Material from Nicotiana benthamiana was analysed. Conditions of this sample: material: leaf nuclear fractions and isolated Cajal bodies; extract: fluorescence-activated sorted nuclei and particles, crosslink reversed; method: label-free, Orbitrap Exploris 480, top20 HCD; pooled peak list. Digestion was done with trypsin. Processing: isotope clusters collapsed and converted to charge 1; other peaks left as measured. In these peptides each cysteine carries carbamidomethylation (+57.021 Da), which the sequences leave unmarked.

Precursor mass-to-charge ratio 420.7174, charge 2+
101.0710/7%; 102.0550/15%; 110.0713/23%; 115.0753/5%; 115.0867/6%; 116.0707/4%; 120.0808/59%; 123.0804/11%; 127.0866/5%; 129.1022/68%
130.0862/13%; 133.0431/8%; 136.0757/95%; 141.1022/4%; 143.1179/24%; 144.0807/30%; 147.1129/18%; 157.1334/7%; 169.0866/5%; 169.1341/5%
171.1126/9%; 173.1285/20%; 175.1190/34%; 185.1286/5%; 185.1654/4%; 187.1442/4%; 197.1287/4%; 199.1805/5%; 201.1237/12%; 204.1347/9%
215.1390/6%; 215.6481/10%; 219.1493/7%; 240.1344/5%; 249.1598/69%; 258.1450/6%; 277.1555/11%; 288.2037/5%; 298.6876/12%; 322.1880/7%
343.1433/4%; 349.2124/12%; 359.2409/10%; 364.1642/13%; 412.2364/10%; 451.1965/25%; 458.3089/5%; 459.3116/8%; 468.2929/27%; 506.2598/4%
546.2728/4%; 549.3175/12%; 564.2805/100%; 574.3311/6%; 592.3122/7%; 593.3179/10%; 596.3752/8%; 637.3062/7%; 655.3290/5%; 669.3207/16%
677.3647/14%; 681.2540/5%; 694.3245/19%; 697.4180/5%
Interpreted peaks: 129.1022 y1-H2O; 130.0862 y1-NH3; 133.0431 immonium C(cam); 136.0757 immonium Y; 147.1129 y1; 204.1347 y2; 249.1598 a2; 277.1555 b2; 364.1642 y3; 451.1965 y4; 546.2728 y5-H2O; 564.2805 y5; 637.3062 b5; 677.3647 y6; 694.3245 b6
First choice: YILSCGK (99%)
Mods: only the fixed ones
Formula: C37H61N9O11S
Precursor mass error: -1.0 ppm
Bonds covered: 6 of 6
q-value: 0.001